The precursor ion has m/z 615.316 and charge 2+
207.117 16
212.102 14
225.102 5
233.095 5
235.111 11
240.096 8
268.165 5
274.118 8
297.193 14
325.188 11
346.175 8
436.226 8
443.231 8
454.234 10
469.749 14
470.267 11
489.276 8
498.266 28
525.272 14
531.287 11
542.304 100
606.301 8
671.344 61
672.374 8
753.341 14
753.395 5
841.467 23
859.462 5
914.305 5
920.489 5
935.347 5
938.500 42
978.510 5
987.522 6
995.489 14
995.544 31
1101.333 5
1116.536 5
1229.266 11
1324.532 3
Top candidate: AYGPGLEPVGNR, strong, 90%
Modified residues: none; Formula: C54H84N16O17; Theoretical neutral mass: 1228.6200 Da; Matched intensity: 68%; Bond coverage: 5 of 11; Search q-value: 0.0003; Neutral mass: 1228.617 Da
Peak identities:
207.117 16 a2+
212.102 14 int(GPG)
225.102 5 ?
233.095 5 ?
235.111 11 b2+
240.096 8 ?
268.165 5 int(PGL)
274.118 8 b3-H2O+
297.193 14 ?
325.188 11 int(GPGL)
346.175 8 ?
436.226 8 ?
443.231 8 ?
454.234 10 ?
469.749 14 y9++
470.267 11 ?
489.276 8 ?
498.266 28 y10++
525.272 14 y5-NH3+
531.287 11 ?
542.304 100 y5+
606.301 8 prec-H2O++
671.344 61 y6+
672.374 8 ?
753.341 14 ?
753.395 5 ?
841.467 23 y8+
859.462 5 ?
914.305 5 ?
920.489 5 y9-H2O+
935.347 5 ?
938.500 42 y9+
978.510 5 y10-NH3+
987.522 6 ?
995.489 14 ?
995.544 31 y10+
1101.333 5 ?
1116.536 5 ?
1229.266 11 ?
1324.532 3 ?

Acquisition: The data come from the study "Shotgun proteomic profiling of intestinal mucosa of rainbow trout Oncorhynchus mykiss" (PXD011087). Source species: Oncorhynchus mykiss. Experimental condition: material: posterior intestinal mucosa; treatment: mock exposure (sterile tryptic soya broth); time: 3 days post exposure; extract: FASP tryptic digest. Enzyme: trypsin. Mass spectrometer: TripleTOF 5600.